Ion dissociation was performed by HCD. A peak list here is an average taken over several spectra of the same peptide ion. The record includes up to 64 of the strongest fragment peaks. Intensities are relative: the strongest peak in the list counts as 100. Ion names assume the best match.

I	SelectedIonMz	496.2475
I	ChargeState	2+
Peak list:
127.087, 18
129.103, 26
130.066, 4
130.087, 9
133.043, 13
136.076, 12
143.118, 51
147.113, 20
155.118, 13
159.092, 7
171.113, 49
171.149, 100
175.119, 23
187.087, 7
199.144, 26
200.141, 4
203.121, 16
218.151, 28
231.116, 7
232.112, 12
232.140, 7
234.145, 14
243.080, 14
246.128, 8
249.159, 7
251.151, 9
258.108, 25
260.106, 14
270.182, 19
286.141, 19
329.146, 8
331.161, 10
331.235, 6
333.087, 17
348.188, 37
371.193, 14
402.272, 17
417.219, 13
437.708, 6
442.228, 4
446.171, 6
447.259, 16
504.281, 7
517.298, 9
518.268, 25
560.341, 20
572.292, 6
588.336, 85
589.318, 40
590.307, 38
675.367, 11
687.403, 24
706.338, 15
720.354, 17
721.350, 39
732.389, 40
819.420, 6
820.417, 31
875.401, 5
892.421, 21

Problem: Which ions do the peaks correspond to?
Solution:
y(1)-H2O+ 129.10
y(1)-NH3+ 130.09
Imm-C(cam) 133.04
y(1)+ 147.11
a(2)+ 232.11
y(2)+ 234.15
b(2)+ 260.11
y(3)-NH3+ 331.16
y(3)+ 348.19
y(8)-H2O++ 437.71
y(4)+ 447.26
y(5)+ 560.34
y(6)+ 675.37
y(7)+ 732.39
y(8)-NH3+ 875.40
y(8)+ 892.42

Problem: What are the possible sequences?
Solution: VC(+57.02)GDLVNSK (confidence 0.99)

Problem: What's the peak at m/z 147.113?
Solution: The ion observed at m/z 147.113 is y(1)+. It represents the last residue (K), charge 1+.